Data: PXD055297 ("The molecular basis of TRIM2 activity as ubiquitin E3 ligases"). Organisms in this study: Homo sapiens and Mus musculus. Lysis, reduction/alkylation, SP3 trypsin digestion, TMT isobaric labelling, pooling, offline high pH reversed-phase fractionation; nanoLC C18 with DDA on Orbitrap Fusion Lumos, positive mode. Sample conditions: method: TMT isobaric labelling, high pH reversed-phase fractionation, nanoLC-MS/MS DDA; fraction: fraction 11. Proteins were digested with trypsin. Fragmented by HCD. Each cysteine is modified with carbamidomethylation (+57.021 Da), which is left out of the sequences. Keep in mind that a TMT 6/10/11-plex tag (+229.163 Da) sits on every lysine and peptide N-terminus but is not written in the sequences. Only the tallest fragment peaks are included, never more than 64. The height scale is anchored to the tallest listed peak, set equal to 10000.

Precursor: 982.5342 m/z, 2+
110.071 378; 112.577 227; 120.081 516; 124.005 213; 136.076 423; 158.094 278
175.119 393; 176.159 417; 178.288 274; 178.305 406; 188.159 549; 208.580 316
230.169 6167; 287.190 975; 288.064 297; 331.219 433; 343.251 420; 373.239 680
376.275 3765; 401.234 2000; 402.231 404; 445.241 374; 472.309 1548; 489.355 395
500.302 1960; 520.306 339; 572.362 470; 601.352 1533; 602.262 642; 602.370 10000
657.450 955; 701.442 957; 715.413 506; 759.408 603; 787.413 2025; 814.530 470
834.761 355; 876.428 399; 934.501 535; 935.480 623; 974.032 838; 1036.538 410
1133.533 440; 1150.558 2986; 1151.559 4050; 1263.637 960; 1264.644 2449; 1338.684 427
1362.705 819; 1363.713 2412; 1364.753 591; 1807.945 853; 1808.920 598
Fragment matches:
y1 +K	376.275
y3 +PE	602.370
y4 +V	701.442
y5 +L	814.530
y10	1363.713
b1 +G	287.190
b2 +N	401.234
b3 +V	500.302
b4 +T	601.352
b6 +GE	787.413
b9 +FTD	1150.558
b10 +L	1263.637
b11 +V	1362.705
b9-NH3	1133.533
a2	373.239
a3	472.309
prec-NH3++	974.032
imm. F	120.081
intact tag	230.169
b9 M+1	1151.559
Match: GNVTGEFTDLVPEK
ID confidence: 90%
Modified residues: only the fixed ones
Calculated mass: 1963.0668 Da
Mass error: -6.6 ppm
Matched intensity: 73%
Protein match: Activator of 90 kDa heat shock protein ATPase homolog 1 (Ahsa1, Q8BK64)
Residues: 255-268
Peptide ends: one end was not made by the enzyme